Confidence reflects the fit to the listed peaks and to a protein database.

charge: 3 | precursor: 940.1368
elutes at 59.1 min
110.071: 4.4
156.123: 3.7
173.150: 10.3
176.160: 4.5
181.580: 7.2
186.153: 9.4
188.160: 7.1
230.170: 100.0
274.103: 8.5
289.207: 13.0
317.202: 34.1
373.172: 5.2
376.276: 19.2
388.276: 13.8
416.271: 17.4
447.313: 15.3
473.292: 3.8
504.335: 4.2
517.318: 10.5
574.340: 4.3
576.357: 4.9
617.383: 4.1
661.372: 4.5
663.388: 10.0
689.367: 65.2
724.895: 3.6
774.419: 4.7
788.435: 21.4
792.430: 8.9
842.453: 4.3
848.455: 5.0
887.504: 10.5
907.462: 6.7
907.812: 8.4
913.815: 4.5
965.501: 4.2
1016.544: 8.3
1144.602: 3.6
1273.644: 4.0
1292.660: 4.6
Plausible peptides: {"(+229.16)-SVTGDVVEQEGS(+79.97)GK(+229.16)DESEAK(+229.16)": "99%"}
Modified residues: a TMT 6/10/11-plex tag on the N-terminus, phosphorylation on S12, a TMT 6/10/11-plex tag on K14 and a TMT 6/10/11-plex tag on K20
Chemical formula: C106[13C]12H196N26[15N]3O47P
Theoretical neutral mass: 2817.3890 Da
Error: -0.1 ppm
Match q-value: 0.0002
From protein: Antigen 332, DBL-like protein (PF3D7_1149000, Q8IHN4)
Neutral mass: 2817.389 Da
Order not shown by the fragments: G11-S12, G13-K14
Ion assignments:
230.17 intact tag
689.37 b5
317.20 b1
788.44 b6
376.28 y1
416.27 b2
447.31 y2
388.28 a2
289.21 a1
517.32 b3
887.50 b7
663.39 y4
792.43 y5
274.10 int(TGD)
1016.54 b8
907.46 y6
373.17 int(VTGD)
576.36 y3
774.42 y5-H2O
661.37 y8(2+)
574.34 b4
1273.64 b10
473.29 int(K(+229.16)D)
1144.60 b9

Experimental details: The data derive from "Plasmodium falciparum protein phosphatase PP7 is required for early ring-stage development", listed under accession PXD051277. The sample comes from Plasmodium falciparum 3D7. Sample conditions: strain: 3D7 DiCre PP7-HA:loxP; material: schizonts (saponin-lysed parasite pellet); medium: RPMI 1640 with Albumax II in human erythrocytes; extract: SMOAC phosphopeptide enrichment, basic reversed-phase fractionation; tmt channels: vehicle (DMSO) vs rapamycin-induced PP7 disruption, 5 each; fraction: fraction 4. Enzymatic digestion was performed using trypsin. MS instrument: Orbitrap Eclipse | fragmentation: HCD.